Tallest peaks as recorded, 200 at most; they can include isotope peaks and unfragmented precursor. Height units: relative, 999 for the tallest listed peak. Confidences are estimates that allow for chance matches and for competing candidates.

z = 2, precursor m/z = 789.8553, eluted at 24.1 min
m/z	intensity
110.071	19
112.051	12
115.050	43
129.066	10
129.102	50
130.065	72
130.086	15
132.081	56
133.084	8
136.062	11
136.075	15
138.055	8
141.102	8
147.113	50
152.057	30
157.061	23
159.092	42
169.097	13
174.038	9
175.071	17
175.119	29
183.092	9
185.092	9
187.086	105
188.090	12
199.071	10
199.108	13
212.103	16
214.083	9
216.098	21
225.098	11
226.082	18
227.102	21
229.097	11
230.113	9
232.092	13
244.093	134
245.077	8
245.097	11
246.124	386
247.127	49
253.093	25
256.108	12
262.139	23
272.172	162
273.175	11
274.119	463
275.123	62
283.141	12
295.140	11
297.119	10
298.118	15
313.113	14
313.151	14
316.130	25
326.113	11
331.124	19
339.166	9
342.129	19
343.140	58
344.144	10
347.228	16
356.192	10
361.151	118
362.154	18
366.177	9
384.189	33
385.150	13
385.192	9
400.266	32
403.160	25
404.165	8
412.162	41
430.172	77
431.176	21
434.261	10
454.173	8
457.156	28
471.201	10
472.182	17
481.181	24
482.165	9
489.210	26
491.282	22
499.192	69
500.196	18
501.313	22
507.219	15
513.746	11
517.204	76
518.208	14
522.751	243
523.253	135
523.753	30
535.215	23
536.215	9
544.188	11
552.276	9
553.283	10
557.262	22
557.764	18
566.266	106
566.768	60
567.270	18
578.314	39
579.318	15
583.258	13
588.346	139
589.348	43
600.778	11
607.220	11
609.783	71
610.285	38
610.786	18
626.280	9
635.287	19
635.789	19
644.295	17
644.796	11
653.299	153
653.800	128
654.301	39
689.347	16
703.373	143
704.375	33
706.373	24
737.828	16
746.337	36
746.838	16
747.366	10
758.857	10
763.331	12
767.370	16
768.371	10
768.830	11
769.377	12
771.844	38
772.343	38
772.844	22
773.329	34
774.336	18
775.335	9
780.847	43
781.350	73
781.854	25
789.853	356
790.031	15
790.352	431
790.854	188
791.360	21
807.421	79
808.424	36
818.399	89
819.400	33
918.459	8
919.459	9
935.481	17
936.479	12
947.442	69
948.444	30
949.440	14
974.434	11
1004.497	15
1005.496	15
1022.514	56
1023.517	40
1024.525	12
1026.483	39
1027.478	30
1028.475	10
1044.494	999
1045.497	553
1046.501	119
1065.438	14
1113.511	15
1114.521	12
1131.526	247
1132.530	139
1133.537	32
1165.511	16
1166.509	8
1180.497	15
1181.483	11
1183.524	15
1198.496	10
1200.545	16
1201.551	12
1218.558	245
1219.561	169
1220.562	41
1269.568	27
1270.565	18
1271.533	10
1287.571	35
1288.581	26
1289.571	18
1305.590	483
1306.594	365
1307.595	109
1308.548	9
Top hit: SWSSSPEDDSTKPR
Confidence: 0.99
Elemental formula: C65H99N19O27 | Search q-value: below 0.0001 | Measured neutral mass: 1577.696 Da
Labelled peaks:
ion	m/z
y(1)	175.119
y(2)	272.172
y(3)	400.266
y(4)	501.313
y(5)	588.346
y(6)	703.373
y(7)	818.399
y(8)	947.442
y(9)	1044.494
y(9)^2+	522.751
y(10)	1131.526
y(10)^2+	566.266
y(11)	1218.558
y(11)^2+	609.783
y(12)	1305.590
y(12)^2+	653.299
y(13)^2+	746.337
b(2)	274.119
b(3)	361.151
b(5)	535.215
y(9)-H2O	1026.483
y(9)-H2O^2+	513.746
y(10)-H2O	1113.511
y(10)-H2O^2+	557.262
y(11)-H2O	1200.545
y(11)-H2O^2+	600.778
y(12)-H2O	1287.571
y(12)-H2O^2+	644.295
y(13)-NH3^2+	737.828
b(2)-H2O	256.108
b(3)-H2O	343.140
b(4)-H2O	430.172
b(5)-H2O	517.204
a(2)	246.124
a(5)	507.219
precursor-H2O^2+	780.847
precursor^2+	789.853
int. SS-H2O	157.061
int. SS	175.071
int. SP	185.092
int. PE-CO	199.108
int. PE	227.102
int. ED	245.077
int. PED	342.129
int. PEDD	457.156
int. PEDDS	544.188
immonium W	159.092
a(2) isotope	247.127
y(2) isotope	273.175
b(2) isotope	275.123
b(3)-H2O isotope	344.144
b(3) isotope	362.154
b(4)-H2O isotope	431.176
b(5)-H2O isotope	518.208
y(9)^2+ isotope	523.253
y(9)^2+ 2nd isotope	523.753
b(5) isotope	536.215
y(10)-H2O^2+ isotope	557.764
y(10)^2+ isotope	566.768
y(10)^2+ 2nd isotope	567.270
y(5) isotope	589.348
y(11)^2+ isotope	610.285
y(11)^2+ 2nd isotope	610.786
y(12)-H2O^2+ isotope	644.796
y(12)^2+ isotope	653.800
y(12)^2+ 2nd isotope	654.301
y(6) isotope	704.375
y(13)^2+ isotope	746.838
precursor-H2O^2+ isotope	781.350
precursor-H2O^2+ 2nd isotope	781.854
precursor^2+ isotope	790.352
precursor^2+ 2nd isotope	790.854
precursor^2+ 3rd isotope	791.360
y(7) isotope	819.400
y(8) isotope	948.444
y(8) 2nd isotope	949.440
y(9)-H2O isotope	1027.478
y(9)-H2O 2nd isotope	1028.475
y(9) isotope	1045.497
y(9) 2nd isotope	1046.501
y(10)-H2O isotope	1114.521
y(10) isotope	1132.530
y(10) 2nd isotope	1133.537
y(11)-H2O isotope	1201.551
y(11) isotope	1219.561
y(11) 2nd isotope	1220.562
y(12)-H2O isotope	1288.581
y(12) isotope	1306.594
y(12) 2nd isotope	1307.595

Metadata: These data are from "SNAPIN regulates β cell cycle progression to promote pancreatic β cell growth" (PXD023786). The sample was taken from Mus musculus. Experimental condition: strain: Min6; material: pancreatic beta cell line cells; treatment: anti-Flag pull-down; extract: Flag immunoprecipitation eluate. Proteins were digested with trypsin. Recorded with HCD fragmentation (instrument: Orbitrap Fusion Lumos).